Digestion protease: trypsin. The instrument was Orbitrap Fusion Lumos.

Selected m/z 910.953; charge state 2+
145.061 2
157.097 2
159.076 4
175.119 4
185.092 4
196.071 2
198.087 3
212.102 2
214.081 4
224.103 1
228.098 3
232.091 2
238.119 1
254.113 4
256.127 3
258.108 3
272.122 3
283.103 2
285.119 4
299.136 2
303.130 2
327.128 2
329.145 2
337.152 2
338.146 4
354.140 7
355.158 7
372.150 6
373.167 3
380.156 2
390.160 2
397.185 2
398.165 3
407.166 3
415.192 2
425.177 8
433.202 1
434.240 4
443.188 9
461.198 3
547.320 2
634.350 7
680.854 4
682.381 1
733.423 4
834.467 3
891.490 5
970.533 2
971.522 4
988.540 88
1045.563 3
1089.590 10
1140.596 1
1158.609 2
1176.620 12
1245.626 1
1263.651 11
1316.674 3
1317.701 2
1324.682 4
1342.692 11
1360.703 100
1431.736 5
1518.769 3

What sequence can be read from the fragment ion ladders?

The precursor has m/z 910.953 and charge 2+, which gives a neutral mass of 1819.891 Da.

y-ion series, C-terminus onward, starting at 19.018 (water plus a proton):
y1 175.119: +156.101 = R
y 434.240: +259.121 = maybe K + M; order not shown
y 547.320: +113.080 = L/I
y 634.350: +87.030 = S
y 733.423: +99.073 = V
y 834.467: +101.044 = T
y 891.490: +57.023 = G
y 988.540: +97.050 = P
y 1089.590: +101.050 = T
y 1176.620: +87.030 = S
y 1263.651: +87.031 = S
y 1360.703: +97.052 = P
y 1431.736: +71.033 = A
y 1518.769: +87.033 = S
Taking the last y ion from MH+ leaves 302.13 = a gap, not read here

b ladder, read from the N-terminal end, beginning with a proton (1.007):
b2 159.076: +158.069 = maybe A + S, or G + T; order not shown
b4 303.130: +144.054 = maybe G + S; order not shown
b5 390.160: +87.030 = S
b6 461.198: +71.038 = A

Sequence with mass gaps: (158.069 Da)(144.054 Da)SAPSSTPGTVSL(259.121 Da)R. L stands for leucine or isoleucine, which have the same mass.

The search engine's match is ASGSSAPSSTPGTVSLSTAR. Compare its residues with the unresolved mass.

158.069: AS, 158.069 by calculation
144.054: GS, 144.053 by calculation
259.121: STA, 259.117 by calculation
Peptide mass: 1819.891 Da (calculated).

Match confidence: 99%
Peak annotations: 145.061 internal SG | 157.097 internal PS-28 | 159.076 b2 | 175.119 y1 | 185.092 internal PS | 198.087 b3-18 | 214.081 internal SGS-18 | 232.091 internal SGS | 238.119 internal SAP-18 | 254.113 internal PSS-18 | 256.127 internal SAP | 272.122 internal PSS | 285.119 b4-18 | 303.130 b4 | 372.150 b5-18 | 390.160 b5 | 433.202 a6 | 434.240 y4 | 443.188 b6-18 | 461.198 b6 | 547.320 y5 | 634.350 y6 | 680.854 y14^2 | 733.423 y7 | 834.467 y8 | 891.490 y9 | 970.533 y10-18 | 971.522 y10-17 | 988.540 y10 | 1089.590 y11 | 1158.609 y12-18 | 1176.620 y12 | 1263.651 y13 | 1342.692 y14-18 | 1360.703 y14 | 1431.736 y15 | 1518.769 y16